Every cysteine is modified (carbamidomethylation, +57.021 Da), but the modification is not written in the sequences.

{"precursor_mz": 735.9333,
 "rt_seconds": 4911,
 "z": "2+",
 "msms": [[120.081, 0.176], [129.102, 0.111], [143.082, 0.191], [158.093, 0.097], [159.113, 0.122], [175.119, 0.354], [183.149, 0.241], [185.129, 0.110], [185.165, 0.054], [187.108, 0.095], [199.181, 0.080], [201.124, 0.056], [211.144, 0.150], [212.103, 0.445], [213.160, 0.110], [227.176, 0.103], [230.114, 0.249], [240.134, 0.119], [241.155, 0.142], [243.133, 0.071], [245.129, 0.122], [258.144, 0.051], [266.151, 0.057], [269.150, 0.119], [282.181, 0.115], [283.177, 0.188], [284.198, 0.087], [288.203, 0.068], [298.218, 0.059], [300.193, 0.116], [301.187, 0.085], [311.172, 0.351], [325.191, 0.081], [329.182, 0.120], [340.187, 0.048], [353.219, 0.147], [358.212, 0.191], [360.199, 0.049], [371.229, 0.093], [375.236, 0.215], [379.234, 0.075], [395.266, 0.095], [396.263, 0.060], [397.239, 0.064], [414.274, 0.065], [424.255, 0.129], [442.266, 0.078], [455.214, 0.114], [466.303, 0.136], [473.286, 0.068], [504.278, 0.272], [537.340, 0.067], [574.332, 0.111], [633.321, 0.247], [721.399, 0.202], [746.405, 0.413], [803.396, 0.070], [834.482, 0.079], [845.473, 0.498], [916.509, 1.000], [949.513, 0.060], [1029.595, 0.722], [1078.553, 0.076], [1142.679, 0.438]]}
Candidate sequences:
1. AASVLLAVLEESLR (99%)
Modifications: none
Chemical formula: C65H115N17O21
Mass error: +4.6 ppm
Matched intensity: 73%
Bonds covered: 12 of 13
From protein: Valine--tRNA ligase (valS, Q73MZ2)
Residues: 690-703
Organism: Treponema denticola
Precursor neutral mass: 1469.852 Da
Order not fixed by the main ion series: none
Peak assignments: 143.082 is b2; 158.093 is y1-NH3; 159.113 is internal SV-CO; 175.119 is y1; 185.129 is internal LA; 185.165 is internal VL-CO; 187.108 is internal SV; 199.181 is internal LL-CO; 201.124 is internal SL; 212.103 is b3-H2O; 213.160 is internal VL; 227.176 is internal LL; 230.114 is b3; 240.134 is internal ASV-H2O; 243.133 is internal LE; 258.144 is internal ASV; 282.181 is internal SVL-H2O; 284.198 is internal LAV; 288.203 is y2; 300.193 is internal SVL; 301.187 is a4; 311.172 is b4-H2O; 329.182 is b4; 358.212 is y3-NH3; 371.229 is internal ASVL; 375.236 is y3; 414.274 is a5; 424.255 is b5-H2O; 442.266 is b5; 504.278 is y4; 537.340 is b6-H2O; 633.321 is y5; 746.405 is y6; 845.473 is y7; 916.509 is y8; 1029.595 is y9; 1142.679 is y10

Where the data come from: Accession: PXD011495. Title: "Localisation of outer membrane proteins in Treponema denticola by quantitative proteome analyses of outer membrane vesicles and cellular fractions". Derived from Treponema denticola ATCC 35405. The sample was digested using trypsin. Recorded with HCD fragmentation (instrument: Q Exactive).